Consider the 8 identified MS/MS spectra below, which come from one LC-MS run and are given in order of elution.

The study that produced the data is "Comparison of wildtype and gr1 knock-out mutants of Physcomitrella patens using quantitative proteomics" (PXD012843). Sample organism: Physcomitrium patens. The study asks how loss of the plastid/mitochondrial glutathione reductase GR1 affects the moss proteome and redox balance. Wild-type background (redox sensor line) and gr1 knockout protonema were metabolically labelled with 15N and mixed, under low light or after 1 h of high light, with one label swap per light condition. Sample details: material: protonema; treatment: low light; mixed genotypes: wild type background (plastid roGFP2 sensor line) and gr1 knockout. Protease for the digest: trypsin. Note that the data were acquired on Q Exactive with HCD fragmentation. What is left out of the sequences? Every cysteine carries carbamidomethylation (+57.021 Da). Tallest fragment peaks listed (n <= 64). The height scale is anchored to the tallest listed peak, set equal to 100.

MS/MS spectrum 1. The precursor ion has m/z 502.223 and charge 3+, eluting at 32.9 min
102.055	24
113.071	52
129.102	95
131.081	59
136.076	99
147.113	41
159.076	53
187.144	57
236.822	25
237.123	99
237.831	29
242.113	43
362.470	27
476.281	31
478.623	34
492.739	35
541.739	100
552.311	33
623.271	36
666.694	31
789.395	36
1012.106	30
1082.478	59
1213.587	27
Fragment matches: 147.113 = y1 | 552.311 = y5 | 1082.478 = y10 | 541.739 = y10^2 | 623.271 = y11^2 | 159.076 = b2 | 129.102 = y1-18 | 242.113 = b3-18 | 131.081 = a2 | 102.055 = E immonium | 136.076 = Y immonium
Assignment: ASTYGDDNEGGYKK
Confidence in the match: 90%
Modifications: none
Explained intensity: 56%
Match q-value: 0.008
Taxon: Physcomitrium patens
Residues the ladder does not order: A1-S2, G5-E9, G10-K13

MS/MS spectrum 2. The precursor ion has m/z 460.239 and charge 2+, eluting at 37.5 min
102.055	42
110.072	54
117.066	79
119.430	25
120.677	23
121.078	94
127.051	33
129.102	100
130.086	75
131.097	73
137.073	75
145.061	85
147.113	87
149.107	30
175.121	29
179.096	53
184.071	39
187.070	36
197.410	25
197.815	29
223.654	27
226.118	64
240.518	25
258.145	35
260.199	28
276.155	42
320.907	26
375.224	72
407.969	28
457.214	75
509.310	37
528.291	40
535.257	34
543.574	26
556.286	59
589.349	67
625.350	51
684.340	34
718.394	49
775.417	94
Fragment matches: 147.113 = y1 | 276.155 = y2 | 375.224 = y3 | 589.349 = y5 | 718.394 = y6 | 775.417 = y7 | 145.061 = b2 | 129.102 = y1-18 | 130.086 = y1-17 | 258.145 = y2-18 | 127.051 = b2-18 | 184.071 = b3-18 | 117.066 = a2 | 102.055 = E immonium
Assignment: GSGETIVEK
Confidence in the match: 99%
Modifications: none
Explained intensity: 45%
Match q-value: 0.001
Residues the ladder does not order: G1-S2, T5-I6

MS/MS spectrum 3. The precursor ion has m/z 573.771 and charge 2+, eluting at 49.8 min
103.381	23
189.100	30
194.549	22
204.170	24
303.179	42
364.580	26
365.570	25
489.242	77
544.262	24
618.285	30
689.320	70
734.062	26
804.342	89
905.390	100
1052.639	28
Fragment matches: 303.179 = y2 | 489.242 = y4 | 618.285 = y5 | 689.320 = y6 | 804.342 = y7 | 905.390 = y8
Assignment: AGLTDAEGEQR
Confidence in the match: 99%
Modifications: none
Explained intensity: 64%
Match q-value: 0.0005
Taxon: Physcomitrium patens
Residues the ladder does not order: A1-L3, G8-E9, Q10-R11

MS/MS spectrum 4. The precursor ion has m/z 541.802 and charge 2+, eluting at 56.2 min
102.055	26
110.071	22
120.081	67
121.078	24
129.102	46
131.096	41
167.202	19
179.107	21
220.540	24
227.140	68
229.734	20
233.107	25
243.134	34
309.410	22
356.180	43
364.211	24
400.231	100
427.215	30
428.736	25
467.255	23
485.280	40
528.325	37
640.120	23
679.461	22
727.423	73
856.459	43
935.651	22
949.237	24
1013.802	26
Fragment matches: 400.231 = y4 | 528.325 = y5 | 727.423 = y7 | 364.211 = y7^2 | 856.459 = y8 | 428.736 = y8^2 | 485.280 = y9^2 | 227.140 = b2 | 356.180 = b3 | 427.215 = b4 | 243.134 = int(LE) | 102.055 = E immonium
Assignment: (ac)-ALEAQKPAGR
Confidence in the match: 99%
Modifications: acetylation on the N-terminus
Explained intensity: 54%
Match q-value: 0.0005
Taxon: Physcomitrium patens
Residues the ladder does not order: P7-R10

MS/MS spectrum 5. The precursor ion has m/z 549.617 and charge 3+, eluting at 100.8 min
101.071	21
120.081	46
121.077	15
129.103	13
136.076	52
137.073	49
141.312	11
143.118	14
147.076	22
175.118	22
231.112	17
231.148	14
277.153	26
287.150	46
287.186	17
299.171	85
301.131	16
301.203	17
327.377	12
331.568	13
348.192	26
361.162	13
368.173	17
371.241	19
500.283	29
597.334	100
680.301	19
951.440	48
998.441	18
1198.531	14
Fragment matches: 175.118 = y1 | 371.241 = y3 | 500.283 = y4 | 597.334 = y5 | 299.171 = y5^2 | 951.440 = b8 | 101.071 = Q immonium | 136.076 = Y immonium
Assignment: KLSQDYTDVPEVPR
Confidence in the match: 90%
Modifications: none
Explained intensity: 45%
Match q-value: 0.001
Taxon: Physcomitrium patens
Residues the ladder does not order: K1-D8, V12-P13

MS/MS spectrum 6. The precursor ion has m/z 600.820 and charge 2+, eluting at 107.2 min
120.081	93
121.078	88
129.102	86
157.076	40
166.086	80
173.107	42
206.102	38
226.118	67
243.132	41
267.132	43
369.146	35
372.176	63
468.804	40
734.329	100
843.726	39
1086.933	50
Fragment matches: 166.086 = y1 | 267.132 = y2 | 734.329 = y7 | 120.081 = F immonium
Assignment: KLPQPPEGSTF
Confidence in the match: 90%
Modifications: none
Explained intensity: 33%
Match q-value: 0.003
Residues the ladder does not order: K1-Q4, P5-S9

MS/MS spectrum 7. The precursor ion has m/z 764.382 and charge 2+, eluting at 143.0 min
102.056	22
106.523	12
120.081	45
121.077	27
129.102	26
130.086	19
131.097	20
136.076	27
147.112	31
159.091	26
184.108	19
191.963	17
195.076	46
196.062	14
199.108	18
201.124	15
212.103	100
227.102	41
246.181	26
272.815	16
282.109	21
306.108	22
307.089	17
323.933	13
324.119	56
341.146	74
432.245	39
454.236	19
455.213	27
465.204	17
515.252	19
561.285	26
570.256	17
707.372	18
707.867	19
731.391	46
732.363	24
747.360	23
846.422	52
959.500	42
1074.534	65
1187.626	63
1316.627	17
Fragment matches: 147.112 = y1 | 246.181 = y2 | 432.245 = y4 | 561.285 = y5 | 731.391 = y7 | 846.422 = y8 | 959.500 = y9 | 1074.534 = y10 | 1187.626 = y11 | 707.372 = y13^2 | 212.103 = b2 | 341.146 = b3 | 454.236 = b4 | 129.102 = y1-18 | 130.086 = y1-17 | 195.076 = b2-17 | 324.119 = b3-17 | 184.108 = a2 | 199.108 = int(PE-28) | 227.102 = int(PE) | 455.213 = int(PELD) | 102.056 = E immonium | 707.867 = y13^2 13C
Assignment: NPELDIDGLEGEVK
Confidence in the match: 99%
Modifications: none
Explained intensity: 69%
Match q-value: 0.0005
Residues the ladder does not order: G8-L9, G11-E12

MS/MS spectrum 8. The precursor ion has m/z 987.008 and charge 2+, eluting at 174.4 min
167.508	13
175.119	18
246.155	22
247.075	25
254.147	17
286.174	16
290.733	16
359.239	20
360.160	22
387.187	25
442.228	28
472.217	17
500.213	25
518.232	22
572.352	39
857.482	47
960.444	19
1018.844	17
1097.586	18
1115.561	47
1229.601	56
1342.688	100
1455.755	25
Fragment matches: 175.119 = y1 | 246.155 = y2 | 359.239 = y3 | 572.352 = y5 | 857.482 = y8 | 1115.561 = y10 | 1229.601 = y11 | 1342.688 = y12 | 1455.755 = y13 | 387.187 = b4 | 518.232 = b5 | 254.147 = b3-18 | 500.213 = b5-18 | 247.075 = int(DM) | 360.160 = int(LDM) | 442.228 = int(LDNV)
Assignment: ASLDMILNEEGLDNVIAR
Confidence in the match: 99%
Modifications: none
Explained intensity: 82%
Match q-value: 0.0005
Residues the ladder does not order: A1-D4, G11-D13, N14-V15